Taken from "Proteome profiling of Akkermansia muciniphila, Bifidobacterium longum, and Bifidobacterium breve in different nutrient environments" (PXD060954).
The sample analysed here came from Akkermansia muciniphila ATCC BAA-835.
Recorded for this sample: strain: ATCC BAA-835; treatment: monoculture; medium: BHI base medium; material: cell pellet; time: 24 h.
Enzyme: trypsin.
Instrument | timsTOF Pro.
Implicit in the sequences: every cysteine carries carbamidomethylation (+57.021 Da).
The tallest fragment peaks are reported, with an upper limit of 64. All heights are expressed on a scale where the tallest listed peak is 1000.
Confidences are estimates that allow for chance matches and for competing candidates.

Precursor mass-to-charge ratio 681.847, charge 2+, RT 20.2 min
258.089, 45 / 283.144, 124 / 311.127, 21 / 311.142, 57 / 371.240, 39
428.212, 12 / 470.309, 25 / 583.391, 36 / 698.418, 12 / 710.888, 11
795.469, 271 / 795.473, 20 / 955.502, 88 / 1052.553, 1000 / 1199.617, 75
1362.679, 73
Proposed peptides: {"YFPCPDLVPVR": 0.99}
Mods: only the fixed ones | Elemental formula: C64H95N15O16S | Calculated monoisotopic mass: 1361.6802 Da | Share of listed intensity explained: 84% | Backbone bonds with an ion: 8 of 10 | Residues the ladder does not order: P9-R11
Interpreted peaks: PC internal 258.089; a2 283.144; b2 311.142; y3 371.240; y4 470.309; y5 583.391; y6 698.418; y7 795.473; y8 955.502; y9 1052.553; y10 1199.617; prec 1362.679